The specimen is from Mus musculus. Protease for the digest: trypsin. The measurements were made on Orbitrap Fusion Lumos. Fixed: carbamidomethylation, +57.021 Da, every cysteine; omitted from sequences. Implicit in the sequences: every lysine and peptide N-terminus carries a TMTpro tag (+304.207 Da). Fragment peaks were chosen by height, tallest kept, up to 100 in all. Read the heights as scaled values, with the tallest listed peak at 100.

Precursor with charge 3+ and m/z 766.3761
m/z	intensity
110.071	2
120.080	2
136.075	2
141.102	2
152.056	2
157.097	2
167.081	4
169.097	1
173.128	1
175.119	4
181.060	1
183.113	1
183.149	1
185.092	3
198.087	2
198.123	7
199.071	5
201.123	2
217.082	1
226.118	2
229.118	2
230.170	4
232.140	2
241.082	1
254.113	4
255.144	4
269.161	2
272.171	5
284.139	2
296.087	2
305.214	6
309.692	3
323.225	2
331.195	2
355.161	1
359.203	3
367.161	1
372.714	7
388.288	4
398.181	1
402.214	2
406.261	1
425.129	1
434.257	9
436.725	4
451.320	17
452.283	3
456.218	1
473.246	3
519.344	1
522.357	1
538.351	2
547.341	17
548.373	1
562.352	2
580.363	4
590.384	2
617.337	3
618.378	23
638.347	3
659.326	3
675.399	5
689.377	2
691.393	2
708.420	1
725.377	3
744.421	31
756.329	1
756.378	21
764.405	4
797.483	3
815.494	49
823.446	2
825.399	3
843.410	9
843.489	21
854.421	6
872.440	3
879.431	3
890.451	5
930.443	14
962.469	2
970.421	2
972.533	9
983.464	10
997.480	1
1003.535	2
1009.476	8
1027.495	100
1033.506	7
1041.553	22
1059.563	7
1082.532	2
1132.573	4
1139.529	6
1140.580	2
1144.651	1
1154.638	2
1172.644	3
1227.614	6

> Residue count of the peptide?
It has 18 residues.

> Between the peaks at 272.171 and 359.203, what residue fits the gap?
For a gap of 87.032, the match is serine (S), with residue mass 87.032.

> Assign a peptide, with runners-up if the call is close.
ELAGS[Phospho]VESLPSSPWNSPR - 99%

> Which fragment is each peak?
157.097 -> PS-CO internal; 167.081 -> PS-H2O internal; 173.128 -> SL-CO internal; 175.119 -> y1; 183.113 -> SL-H2O internal; 185.092 -> PS internal; 199.071 -> ES-H2O internal; 201.123 -> SL internal; 217.082 -> ES internal; 229.118 -> VE internal; 255.144 -> y2-NH3; 272.171 -> y2; 284.139 -> PW internal; 305.214 -> cleaved tag; 359.203 -> y3; 398.181 -> PWN internal; 406.261 -> a1; 434.257 -> b1; 456.218 -> y4-NH3; 473.246 -> y4; 519.344 -> a2; 547.341 -> b2; 590.384 -> a3; 618.378 -> b3; 659.326 -> y5; 675.399 -> b4; 744.421 -> b5-H3PO4; 756.378 -> y6; 825.399 -> y7-H2O; 843.410 -> y7; 843.489 -> b6-H3PO4; 930.443 -> y8; 972.533 -> b7-H3PO4; 1009.476 -> y9-H2O; 1027.495 -> y9; 1059.563 -> b8-H3PO4; 1139.529 -> b8-H2O; 1140.580 -> y10; 1172.644 -> b9-H3PO4; 1227.614 -> y11

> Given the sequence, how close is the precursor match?
Taking 766.3760 as the calculated m/z, the error equals +0.1 ppm.

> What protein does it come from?
Neuron navigator 1 (Nav1, A0A589P973), residues 88 to 105.

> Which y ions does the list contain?
y1, y2, y3, y4, y5, y6, y7, y8, y9, y10 and y11.